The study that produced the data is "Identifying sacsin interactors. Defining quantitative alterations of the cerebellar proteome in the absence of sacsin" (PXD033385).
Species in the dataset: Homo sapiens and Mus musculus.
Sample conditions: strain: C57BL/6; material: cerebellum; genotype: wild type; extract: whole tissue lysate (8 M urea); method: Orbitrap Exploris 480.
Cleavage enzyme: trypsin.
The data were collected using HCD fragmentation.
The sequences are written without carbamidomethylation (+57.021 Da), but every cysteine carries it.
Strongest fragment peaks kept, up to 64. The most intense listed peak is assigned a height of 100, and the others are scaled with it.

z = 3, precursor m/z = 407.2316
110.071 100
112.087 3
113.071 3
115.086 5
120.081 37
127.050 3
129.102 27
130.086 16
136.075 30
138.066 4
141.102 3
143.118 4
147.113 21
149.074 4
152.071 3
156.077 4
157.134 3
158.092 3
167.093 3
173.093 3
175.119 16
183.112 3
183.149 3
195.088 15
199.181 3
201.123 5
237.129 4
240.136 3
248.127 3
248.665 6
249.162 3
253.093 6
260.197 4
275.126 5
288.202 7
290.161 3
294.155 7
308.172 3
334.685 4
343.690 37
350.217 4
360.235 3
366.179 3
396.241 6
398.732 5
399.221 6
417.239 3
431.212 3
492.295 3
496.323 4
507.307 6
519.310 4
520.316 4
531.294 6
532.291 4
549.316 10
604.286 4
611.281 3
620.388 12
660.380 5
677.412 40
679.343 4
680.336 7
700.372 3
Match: GSGNLE(-18.01)AIHVIK (0.35); or GS(-18.01)GNLEAIHVIK (0.05)
Too few site-determining ions to place the modification firmly.
Observed mass: 1218.673 Da
What each peak is (first sequence):
- 110.071: imm H
- 129.102: y1-H2O
- 147.113: y1
- 130.086: y1-NH3
- 248.665: y4²⁺
- 396.241: y7²⁺
- 260.197: y2
- 496.323: y4
- 350.217: int. IHV
- 431.212: b9²⁺
- 611.281: b7
- 127.050: b2-H2O